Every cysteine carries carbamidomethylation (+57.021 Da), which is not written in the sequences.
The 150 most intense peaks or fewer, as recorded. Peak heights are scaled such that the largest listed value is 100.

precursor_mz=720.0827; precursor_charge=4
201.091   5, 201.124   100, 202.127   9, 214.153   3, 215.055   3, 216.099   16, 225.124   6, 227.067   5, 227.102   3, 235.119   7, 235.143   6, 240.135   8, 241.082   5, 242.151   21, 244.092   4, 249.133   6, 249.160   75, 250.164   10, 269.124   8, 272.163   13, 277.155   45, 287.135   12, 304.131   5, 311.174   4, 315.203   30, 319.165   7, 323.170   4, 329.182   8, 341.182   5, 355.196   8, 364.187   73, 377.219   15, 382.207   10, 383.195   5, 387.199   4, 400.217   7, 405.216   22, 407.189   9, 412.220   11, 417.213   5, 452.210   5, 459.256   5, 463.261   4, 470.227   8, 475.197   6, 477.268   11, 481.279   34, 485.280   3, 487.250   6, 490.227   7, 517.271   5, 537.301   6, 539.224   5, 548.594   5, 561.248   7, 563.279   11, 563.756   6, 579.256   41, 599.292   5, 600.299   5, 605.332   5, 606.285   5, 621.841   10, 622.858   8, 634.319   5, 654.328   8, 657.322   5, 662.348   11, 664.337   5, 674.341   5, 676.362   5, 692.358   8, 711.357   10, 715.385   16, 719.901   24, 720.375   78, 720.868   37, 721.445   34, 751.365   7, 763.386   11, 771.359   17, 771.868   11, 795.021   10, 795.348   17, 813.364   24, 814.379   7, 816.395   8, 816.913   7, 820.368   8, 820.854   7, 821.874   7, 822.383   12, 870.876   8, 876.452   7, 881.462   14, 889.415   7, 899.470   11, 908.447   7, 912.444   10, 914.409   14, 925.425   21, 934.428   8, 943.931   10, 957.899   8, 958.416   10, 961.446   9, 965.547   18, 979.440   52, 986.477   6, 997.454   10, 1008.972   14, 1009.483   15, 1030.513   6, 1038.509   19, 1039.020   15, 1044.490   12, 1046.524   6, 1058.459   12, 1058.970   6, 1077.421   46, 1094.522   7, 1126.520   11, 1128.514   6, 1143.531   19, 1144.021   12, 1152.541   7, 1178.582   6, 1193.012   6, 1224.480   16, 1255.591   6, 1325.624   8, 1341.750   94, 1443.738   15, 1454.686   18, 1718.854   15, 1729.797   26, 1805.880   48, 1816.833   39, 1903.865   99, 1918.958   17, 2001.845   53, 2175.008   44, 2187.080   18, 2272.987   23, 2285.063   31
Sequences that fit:
1. TVYLQSALSSSTSAEKFPS[Phospho]PHPS[Phospho]PAK	99%
Modified residues: phosphorylation on S19 and phosphorylation on S23; Calculated monoisotopic mass: 2876.3035 Da; Bond coverage: 14 of 25; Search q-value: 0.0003; Protein: Etoposide-induced protein 2.4 homolog (EI24, O14681); Position in protein: 308-333; Organism: Homo sapiens
Peaks accounted for: 201.124 b2; 1903.865 y18-H3PO4; 249.160 internal-YL-CO; 364.187 b3; 2001.845 y18; 979.440 y9-H3PO4; 1077.421 y9; 277.155 internal-YL; 2175.008 y21-H3PO4; 579.256 y5; 1816.833 y17-H3PO4; 481.279 y5-H3PO4; 315.203 y3; 1729.797 y16-H3PO4; 813.364 y7; 2272.987 y21; 405.216 internal-YLQ; 242.151 internal-LQ; 1454.686 y13-H3PO4; 771.359 y14-H3PO4(2+); 795.348 y7-H2O; 1224.480 y10; 216.099 internal-QS; 715.385 y7-H3PO4; 1008.972 y19-H3PO4(2+); 272.163 internal-SAL; 287.135 internal-QSA; 822.383 y15-H3PO4(2+) isotope; 1044.490 y20-H3PO4(2+); 1126.520 y10-H3PO4; 477.268 b4; 763.386 b7; 250.164 internal-YL-CO isotope; 202.127 b2 isotope; 407.189 y7(2+); 329.182 internal-LQS; 692.358 b6; 957.899 y17(2+); 870.876 y15(2+); 269.124 internal-QSA-H2O; 235.119 internal-PH; 561.248 y5-H2O; 400.217 internal-LQSA; 490.227 y9-H3PO4(2+); 821.874 y15-H3PO4(2+); 563.756 y10-H3PO4(2+); 605.332 b5; 674.341 b6-H2O; 459.256 b4-H2O; 311.174 internal-LQS-H2O; 214.153 internal-LQ-CO

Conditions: The sample derives from Homo sapiens. enzyme=trypsin. These spectra were measured on Q Exactive HF-X. Fragment m/z values are singly charged equivalents where a charge could be assigned, and as recorded otherwise.